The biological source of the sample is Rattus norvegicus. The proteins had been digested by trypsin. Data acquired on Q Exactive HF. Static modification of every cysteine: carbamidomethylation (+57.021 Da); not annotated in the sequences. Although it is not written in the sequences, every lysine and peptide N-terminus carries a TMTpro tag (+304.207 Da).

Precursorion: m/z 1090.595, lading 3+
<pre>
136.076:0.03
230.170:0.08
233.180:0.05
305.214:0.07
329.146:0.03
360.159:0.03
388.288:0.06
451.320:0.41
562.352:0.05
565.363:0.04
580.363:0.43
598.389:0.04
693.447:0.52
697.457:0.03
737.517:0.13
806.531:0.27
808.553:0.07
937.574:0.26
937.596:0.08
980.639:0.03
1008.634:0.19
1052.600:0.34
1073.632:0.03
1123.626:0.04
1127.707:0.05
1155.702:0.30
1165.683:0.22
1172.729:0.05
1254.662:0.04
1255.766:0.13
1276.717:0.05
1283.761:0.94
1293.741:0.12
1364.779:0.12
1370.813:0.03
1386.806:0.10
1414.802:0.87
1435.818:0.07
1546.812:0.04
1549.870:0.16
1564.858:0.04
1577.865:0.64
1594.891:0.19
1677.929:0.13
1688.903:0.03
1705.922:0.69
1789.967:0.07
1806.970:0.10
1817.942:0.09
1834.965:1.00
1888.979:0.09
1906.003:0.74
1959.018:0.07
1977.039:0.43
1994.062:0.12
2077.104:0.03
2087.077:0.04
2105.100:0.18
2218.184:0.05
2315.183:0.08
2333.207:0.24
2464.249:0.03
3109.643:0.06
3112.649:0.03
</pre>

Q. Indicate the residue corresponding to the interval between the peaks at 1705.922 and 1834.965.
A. Observed difference: 129.043. Matching residue: glutamate (E). Residue mass: 129.043.

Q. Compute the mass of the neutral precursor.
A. 3268.763 Da, obtained as 3 × (m/z − 1.00728).

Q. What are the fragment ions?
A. 136.076 immonium Y, 305.214 cleaved tag, 329.146 int. QEA, 360.159 int. LDM, 451.320 y(1), 562.352 y(2)-H2O, 580.363 y(2), 693.447 y(3), 737.517 b(1), 806.531 y(4), 808.553 b(2), 937.574 y(5), 937.596 b(3), 980.639 a(4), 1008.634 b(4), 1052.600 y(6), 1127.707 a(5), 1155.702 b(5), 1165.683 y(7), 1255.766 a(6), 1276.717 y(8)-NH3, 1283.761 b(6), 1293.741 y(8), 1364.779 y(9), 1386.806 a(7), 1414.802 b(7), 1435.818 y(10), 1549.870 a(8), 1564.858 y(11), 1577.865 b(8), 1677.929 a(9), 1688.903 b(9)-NH3, 1705.922 b(9), 1806.970 a(10), 1817.942 b(10)-NH3, 1834.965 b(10), 1888.979 b(11)-NH3, 1906.003 b(11), 1959.018 b(12)-H2O, 1977.039 b(12), 2077.104 a(13), 2087.077 b(13)-H2O, 2105.100 b(13), 2218.184 b(14), 2315.183 b(15)-H2O, 2333.207 b(15), 2464.249 b(16)

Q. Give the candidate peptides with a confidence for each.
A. KAEAFQMYQEAAQLDMLLEK (confidence 99%)

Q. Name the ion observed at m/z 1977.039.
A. Peak m/z 1977.039 -> b(12): the first 12 residues (KAEAFQMYQEAA), charge 1+.

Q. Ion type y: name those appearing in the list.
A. y1, y2, y3, y4, y5, y6, y7, y8, y9, y10 and y11.

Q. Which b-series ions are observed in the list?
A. b1, b2, b3, b4, b5, b6, b7, b8, b9, b10, b11, b12, b13, b14, b15 and b16.